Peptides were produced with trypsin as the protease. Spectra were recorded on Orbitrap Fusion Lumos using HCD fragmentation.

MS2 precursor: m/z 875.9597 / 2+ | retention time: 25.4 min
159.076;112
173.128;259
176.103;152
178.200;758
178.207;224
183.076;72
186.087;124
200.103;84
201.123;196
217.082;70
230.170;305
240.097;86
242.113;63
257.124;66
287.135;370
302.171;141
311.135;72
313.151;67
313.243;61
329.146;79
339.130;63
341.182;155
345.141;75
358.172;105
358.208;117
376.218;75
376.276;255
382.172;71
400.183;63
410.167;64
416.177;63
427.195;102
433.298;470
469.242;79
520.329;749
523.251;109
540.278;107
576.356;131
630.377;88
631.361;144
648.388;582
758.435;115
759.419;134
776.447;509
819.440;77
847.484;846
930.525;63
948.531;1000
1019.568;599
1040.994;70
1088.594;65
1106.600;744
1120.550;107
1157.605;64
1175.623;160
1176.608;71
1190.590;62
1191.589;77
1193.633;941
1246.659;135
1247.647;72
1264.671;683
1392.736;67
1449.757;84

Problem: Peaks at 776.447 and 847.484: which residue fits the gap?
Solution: Delta = 71.037; match: alanine (A) (residue mass 71.037).

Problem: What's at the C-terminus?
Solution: That is lysine (K).

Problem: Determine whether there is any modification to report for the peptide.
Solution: The answer is yes: a TMT 6/10/11-plex tag on K16.

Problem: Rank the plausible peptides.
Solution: SLTGQASSATAQQSGK[TMT6plex] 99%

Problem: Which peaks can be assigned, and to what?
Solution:
internal TG	159.08
a_2+	173.13
internal GQ	186.09
internal QA	200.10
b_2+	201.12
intact tag	230.17
internal QQ	257.12
internal TGQ	287.14
b_3+	302.17
b_4-H2O+	341.18
internal TGQA	358.17
y_1+	376.28
y_2+	433.30
b_5-H2O+	469.24
y_3+	520.33
b_6-H2O+	540.28
y_4-H2O+	630.38
y_4-NH3+	631.36
y_4+	648.39
y_5-H2O+	758.44
y_5-NH3+	759.42
y_5+	776.45
y_6+	847.48
y_7-H2O+	930.53
y_7+	948.53
y_8+	1019.57
y_9-H2O+	1088.59
y_9+	1106.60
y_10-H2O+	1175.62
y_10-NH3+	1176.61
y_10+	1193.63
y_11-H2O+	1246.66
y_11-NH3+	1247.65
y_11+	1264.67
y_12+	1392.74
y_13+	1449.76

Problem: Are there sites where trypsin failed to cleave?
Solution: None present.

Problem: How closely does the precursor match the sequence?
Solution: The m/z calculates to 875.9603, so the error is -0.7 ppm.

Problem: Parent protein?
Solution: Acyl-CoA dehydrogenase family member 10 (Acad10, Q8K370), residues 569 to 584.